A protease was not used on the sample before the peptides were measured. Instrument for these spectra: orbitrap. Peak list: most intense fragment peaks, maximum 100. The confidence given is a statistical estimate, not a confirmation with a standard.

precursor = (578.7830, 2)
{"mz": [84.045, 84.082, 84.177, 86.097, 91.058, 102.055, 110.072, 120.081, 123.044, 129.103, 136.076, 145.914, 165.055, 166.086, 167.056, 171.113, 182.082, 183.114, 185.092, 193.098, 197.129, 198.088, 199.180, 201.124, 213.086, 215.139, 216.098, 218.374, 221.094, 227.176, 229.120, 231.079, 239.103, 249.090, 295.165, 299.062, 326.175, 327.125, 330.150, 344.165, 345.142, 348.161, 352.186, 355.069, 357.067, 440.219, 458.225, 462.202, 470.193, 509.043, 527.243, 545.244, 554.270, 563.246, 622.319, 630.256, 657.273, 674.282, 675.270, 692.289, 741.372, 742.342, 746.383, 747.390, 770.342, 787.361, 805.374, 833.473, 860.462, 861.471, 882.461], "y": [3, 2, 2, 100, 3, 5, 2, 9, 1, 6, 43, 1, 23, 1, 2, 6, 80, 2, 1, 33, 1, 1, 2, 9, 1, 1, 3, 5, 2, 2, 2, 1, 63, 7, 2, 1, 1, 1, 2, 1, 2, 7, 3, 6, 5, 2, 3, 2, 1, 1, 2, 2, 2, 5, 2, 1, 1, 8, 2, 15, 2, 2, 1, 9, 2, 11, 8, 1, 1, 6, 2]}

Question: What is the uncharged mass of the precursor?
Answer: The expression (m/z − 1.00728) × 2 evaluates to 1155.551 Da.

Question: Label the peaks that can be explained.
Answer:
182.082 y1
239.103 y2
352.186 y3
249.090 b2
348.161 b3
462.202 b4
563.246 b5
692.289 b6
805.374 b7
185.092 b2-64
231.079 b2-18
330.150 b3-18
545.244 b5-18
674.282 b6-18
675.270 b6-17
741.372 b7-64
787.361 b7-18
221.094 a2
171.113 int(LG)
183.114 int(TV-18)
198.088 int(NT-18)
199.180 int(LL-28)
201.124 int(TV)
216.098 int(NT)
227.176 int(LL)
345.142 int(NTE)
458.225 int(NTEL)
84.045 Imm-E-18
86.097 Imm-L/I
102.055 Imm-E
136.076 Imm-Y

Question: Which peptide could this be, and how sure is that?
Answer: M[+15.9949]TVNTELLGY [firm]

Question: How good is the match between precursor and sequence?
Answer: We calculate m/z 578.7814, so the error is +2.8 ppm.

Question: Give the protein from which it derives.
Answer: Ataxin-10 (ATXN10, Q9UBB4), residues 313 to 322.

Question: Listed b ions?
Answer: b2, b3, b4, b5, b6 and b7.